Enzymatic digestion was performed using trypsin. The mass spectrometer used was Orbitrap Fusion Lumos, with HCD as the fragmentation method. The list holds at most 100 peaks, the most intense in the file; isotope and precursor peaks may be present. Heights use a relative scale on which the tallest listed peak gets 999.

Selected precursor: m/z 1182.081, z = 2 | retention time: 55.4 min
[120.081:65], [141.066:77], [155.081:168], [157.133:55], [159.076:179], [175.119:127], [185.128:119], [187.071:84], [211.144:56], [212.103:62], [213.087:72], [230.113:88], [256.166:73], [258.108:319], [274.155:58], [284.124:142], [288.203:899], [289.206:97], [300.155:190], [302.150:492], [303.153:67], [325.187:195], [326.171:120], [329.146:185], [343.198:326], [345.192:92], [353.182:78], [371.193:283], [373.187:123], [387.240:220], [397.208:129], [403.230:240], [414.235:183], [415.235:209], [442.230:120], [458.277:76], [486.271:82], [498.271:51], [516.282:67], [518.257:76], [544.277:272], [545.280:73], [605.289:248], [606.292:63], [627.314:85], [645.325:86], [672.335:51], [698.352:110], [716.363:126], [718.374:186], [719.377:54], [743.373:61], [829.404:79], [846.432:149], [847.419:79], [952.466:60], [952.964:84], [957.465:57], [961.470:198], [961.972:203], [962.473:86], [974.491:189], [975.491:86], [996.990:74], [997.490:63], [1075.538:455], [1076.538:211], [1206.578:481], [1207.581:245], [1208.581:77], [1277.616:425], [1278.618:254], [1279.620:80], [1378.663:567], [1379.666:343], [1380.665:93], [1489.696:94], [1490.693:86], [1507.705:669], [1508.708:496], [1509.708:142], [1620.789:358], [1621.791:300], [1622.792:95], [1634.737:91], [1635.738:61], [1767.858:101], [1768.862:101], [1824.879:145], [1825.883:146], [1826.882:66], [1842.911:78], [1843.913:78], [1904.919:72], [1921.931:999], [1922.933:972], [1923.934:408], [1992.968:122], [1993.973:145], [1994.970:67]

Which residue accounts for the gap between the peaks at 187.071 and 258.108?
The gap equals 71.037 and corresponds to alanine (A), which has a residue mass of 71.037.

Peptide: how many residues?
Residues: 22.

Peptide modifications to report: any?
Yes, modified as follows: deamidation on N2.

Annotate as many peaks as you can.
175.119 y1, 288.203 y2, 403.230 y3, 518.257 y4, 605.289 y5, 718.374 y6, 846.432 y7, 974.491 y8, 1075.538 y9, 1206.578 y10, 1277.616 y11, 1378.663 y12, 1507.705 y13, 1620.789 y14, 1767.858 y15, 1824.879 y16, 1921.931 y17, 961.470 y17++, 1992.968 y18, 996.990 y18++, 187.071 b2, 258.108 b3, 371.193 b4, 442.230 b5, 743.373 b8, 829.404 y7-NH3, 957.465 y8-NH3, 1489.696 y13-H2O, 1904.919 y17-NH3, 952.466 y17-H2O++, 952.964 y17-NH3++, 353.182 b4-H2O, 159.076 a2, 230.113 a3, 343.198 a4, 414.235 a5, 155.081 internal PG, 157.133 internal AI-CO, 185.128 internal AI, 256.166 internal AIA, 300.155 internal N[Deamidated]AI, 302.150 internal PGF, 373.187 internal APGF, 415.235 internal PGFI, 544.277 internal PGFIE, 645.325 internal PGFIET, 120.081 imm F, 289.206 y2 13C, 303.153 internal PGF 13C, 545.280 internal PGFIE 13C, 606.292 y5 13C, 719.377 y6 13C, 961.972 y17++ 13C, 962.473 y17++ 13C2, 975.491 y8 13C, 997.490 y18++ 13C, 1076.538 y9 13C, 1207.581 y10 13C, 1208.581 y10 13C2, 1278.618 y11 13C, 1279.620 y11 13C2, 1379.666 y12 13C, 1380.665 y12 13C2, 1490.693 y13-H2O 13C, 1508.708 y13 13C, 1509.708 y13 13C2, 1621.791 y14 13C, 1622.792 y14 13C2, 1768.862 y15 13C, 1825.883 y16 13C, 1826.882 y16 13C2, 1922.933 y17 13C, 1923.934 y17 13C2, 1993.973 y18 13C, 1994.970 y18 13C2

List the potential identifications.
AN[Deamidated]AIAPGFIETAMTQQLSDDIR
How sure: 98%

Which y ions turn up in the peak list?
y1, y2, y3, y4, y5, y6, y7, y8, y9, y10, y11, y12, y13, y14, y15, y16, y17 and y18.